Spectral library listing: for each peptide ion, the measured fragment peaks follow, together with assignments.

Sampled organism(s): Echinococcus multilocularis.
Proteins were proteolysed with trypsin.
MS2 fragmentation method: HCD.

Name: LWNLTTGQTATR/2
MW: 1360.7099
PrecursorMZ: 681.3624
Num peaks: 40
113.108 6
120.081 4
129.102 7
130.065 7
131.118 5
132.081 13
141.102 83
159.092 27 imm W
175.119 16 y1+
187.087 32
199.108 4
200.139 14 internal-NL-CO
215.826 13
215.852 12
228.133 7 internal-NL
272.176 52 a2+
276.166 5 y2+
284.102 12
300.171 60 b2+
301.129 23 internal-WN
302.626 5
302.668 8
311.170 4
414.214 41 b3+
448.251 8 y4+
480.219 5
498.237 4
576.308 5 y5+
633.333 36 y6+
734.380 58 y7+
791.397 8
799.408 5
818.395 5 y8-NH3+
835.425 100 y8+
837.415 4
948.509 38 y9+
1044.541 9 y10-H2O+
1045.533 14 y10-NH3+
1062.552 92 y10+
1062.814 4
Confidence: 99%

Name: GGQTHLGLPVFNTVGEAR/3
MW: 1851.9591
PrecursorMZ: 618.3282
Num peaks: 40
129.102 31
136.075 18
169.133 34 internal-PV-CO
175.119 54 y1+
197.128 24 internal-PV
216.108 16
216.134 33
225.098 30 b3-H2O+
233.165 33
246.156 68 y2+
262.119 16 internal-FN
302.652 25
333.189 38
374.690 27
384.667 15
417.236 28
431.232 27 b9++
432.221 80 y4+
452.226 19
462.231 67
531.289 58 y5+
577.257 39
594.297 15 b6+
632.340 48 y6+
651.320 32 b7+
724.325 100
728.367 17 y7-H2O+
729.356 26 y7-NH3+
736.406 20 a8+
746.381 75 y7+
764.406 84 b8+
768.327 88
837.411 48
839.402 20
867.394 39
876.431 30
893.450 56 y8+
960.527 44 b10+
984.478 62
1014.462 20
Confidence: 99%

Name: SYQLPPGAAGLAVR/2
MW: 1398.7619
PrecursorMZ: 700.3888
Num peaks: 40
100.944 3
101.064 2
101.072 44 imm Q
110.072 3
129.066 2 internal-GA
129.103 2
136.076 5 imm Y
175.119 4 y1+
196.144 2
197.129 3
214.156 6 internal-QL-CO
215.797 8
215.823 4
223.108 30 a2+
242.150 4 internal-QL
251.103 20 b2+
252.133 2 internal-PPG
268.130 4
292.129 3 internal-YQ
302.658 5
320.124 2
379.162 27 b3+
406.244 12 y9++
447.223 2
454.769 30 y10++
492.244 4 b4+
515.329 3 y5+
586.369 2 y6+
657.406 2 y7+
714.425 6 y8+
734.419 2
752.428 2
811.480 19 y9+
848.496 2
890.522 5
891.510 6 y10-NH3+
908.531 100 y10+
908.688 2
1021.618 9 y11+
1149.657 2
Confidence: 99%